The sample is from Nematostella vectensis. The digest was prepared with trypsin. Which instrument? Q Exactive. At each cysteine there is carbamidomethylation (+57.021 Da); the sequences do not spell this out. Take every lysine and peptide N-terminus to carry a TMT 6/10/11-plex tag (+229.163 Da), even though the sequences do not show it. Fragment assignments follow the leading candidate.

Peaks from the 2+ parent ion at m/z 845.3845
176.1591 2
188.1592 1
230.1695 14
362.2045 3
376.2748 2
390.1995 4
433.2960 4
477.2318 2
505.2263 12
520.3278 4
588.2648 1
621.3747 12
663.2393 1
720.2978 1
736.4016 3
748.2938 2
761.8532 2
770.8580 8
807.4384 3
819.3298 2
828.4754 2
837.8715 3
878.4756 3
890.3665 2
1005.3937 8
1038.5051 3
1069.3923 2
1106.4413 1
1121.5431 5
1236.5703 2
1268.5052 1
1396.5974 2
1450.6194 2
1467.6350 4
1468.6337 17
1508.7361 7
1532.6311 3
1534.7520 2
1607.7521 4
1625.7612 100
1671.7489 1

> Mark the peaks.
whole tag = 230.1695 | a1 = 362.2045 | y1 = 376.2748 | b1 = 390.1995 | y2 = 433.2960 | a2 = 477.2318 | b2 = 505.2263 | y3 = 520.3278 | b3-CH4SO = 588.2648 | y4 = 621.3747 | y5 = 736.4016 | b4-CH4SO = 748.2938 | y6 = 807.4384 | b5-CH4SO = 819.3298 | y7 = 878.4756 | b6-CH4SO = 890.3665 | b7-CH4SO = 1005.3937 | y8 = 1038.5051 | b7 = 1069.3923 | b8-CH4SO = 1106.4413 | y9-CH4SO = 1121.5431 | y10-CH4SO = 1236.5703

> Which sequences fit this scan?
#1 CDM[+15.9949]CAADTSGK (99%)

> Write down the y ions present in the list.
y1, y2, y3, y4, y5, y6, y7 and y8.

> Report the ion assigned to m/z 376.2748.
m/z: 376.2748 | Ion: y1 | Description: the last residue (K), charge 1+